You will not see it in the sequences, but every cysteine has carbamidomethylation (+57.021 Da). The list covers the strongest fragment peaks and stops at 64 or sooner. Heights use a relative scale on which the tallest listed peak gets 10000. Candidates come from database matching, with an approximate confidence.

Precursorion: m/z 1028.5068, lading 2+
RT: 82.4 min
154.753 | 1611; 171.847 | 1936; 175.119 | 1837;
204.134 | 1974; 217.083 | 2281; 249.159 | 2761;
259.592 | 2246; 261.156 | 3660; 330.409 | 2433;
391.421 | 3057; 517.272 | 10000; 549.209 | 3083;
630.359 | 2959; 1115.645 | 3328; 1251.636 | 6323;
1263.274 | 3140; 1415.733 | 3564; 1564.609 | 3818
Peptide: LADENVYMVDYLLGQAGGK (prob. 0.90)
PTMs: none | Elemental formula: C91H142N22O30S | Monoisotopic mass: 2054.9983 Da
Ion assignments: {"204.13": "y2", "261.16": "y3", "517.27": "y6", "630.36": "y7", "1251.64": "y12"}

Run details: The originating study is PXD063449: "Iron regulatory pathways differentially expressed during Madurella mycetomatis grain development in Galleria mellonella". Material from Madurella mycetomatis was analysed. Conditions of this sample: strain: MM55; material: mycelia; treatment: iron limitation; time: 7 days; medium: iron-deplete yeast nitrogen base with glucose and glutamine, pH 6.5; extract: SDS lysate, FASP tryptic digest. Protease for the digest: trypsin. The instrument in this experiment was Q Exactive; ions were fragmented by HCD.